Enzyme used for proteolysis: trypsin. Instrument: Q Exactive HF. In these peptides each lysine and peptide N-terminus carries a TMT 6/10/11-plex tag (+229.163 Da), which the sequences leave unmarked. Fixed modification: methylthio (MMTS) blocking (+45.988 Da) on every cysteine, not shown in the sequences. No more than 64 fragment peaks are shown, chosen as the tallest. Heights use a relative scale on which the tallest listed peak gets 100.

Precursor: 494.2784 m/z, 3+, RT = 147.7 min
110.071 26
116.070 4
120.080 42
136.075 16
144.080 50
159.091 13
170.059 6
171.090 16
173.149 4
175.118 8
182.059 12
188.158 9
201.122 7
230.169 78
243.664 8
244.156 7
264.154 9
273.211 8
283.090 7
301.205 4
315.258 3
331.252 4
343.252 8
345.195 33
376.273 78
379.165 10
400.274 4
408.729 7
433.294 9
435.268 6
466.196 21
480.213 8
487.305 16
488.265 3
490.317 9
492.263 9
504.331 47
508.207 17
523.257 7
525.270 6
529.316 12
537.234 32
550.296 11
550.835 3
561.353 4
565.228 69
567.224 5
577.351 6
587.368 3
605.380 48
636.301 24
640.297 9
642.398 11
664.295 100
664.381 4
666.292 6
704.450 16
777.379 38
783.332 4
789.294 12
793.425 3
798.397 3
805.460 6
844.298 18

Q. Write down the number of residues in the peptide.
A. Peptide length = 9 residues.

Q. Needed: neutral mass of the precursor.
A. The value is 1479.813 Da, the product of (m/z − 1.00728) and 3.

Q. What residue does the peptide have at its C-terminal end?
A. Lysine, symbol K.

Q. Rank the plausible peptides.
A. DCAVIVTQK, 0.99

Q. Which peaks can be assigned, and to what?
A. 376.27 y(1); 504.33 y(2); 605.38 y(3); 704.45 y(4); 345.20 b(1); 565.23 b(3); 664.30 b(4); 777.38 b(5); 487.31 y(2)-NH3; 244.16 y(2)-NH3 2+; 587.37 y(3)-H2O; 466.20 a(2); 537.23 a(3); 636.30 a(4); 201.12 internal VT; 230.17 whole tag
Likely interfering peptide: IFSSEHDIFR [z=3] - 175.12 y(1); 435.27 y(3); 490.32 b(2); 550.30 y(4); 577.35 b(3); 664.38 b(4); 793.43 b(5)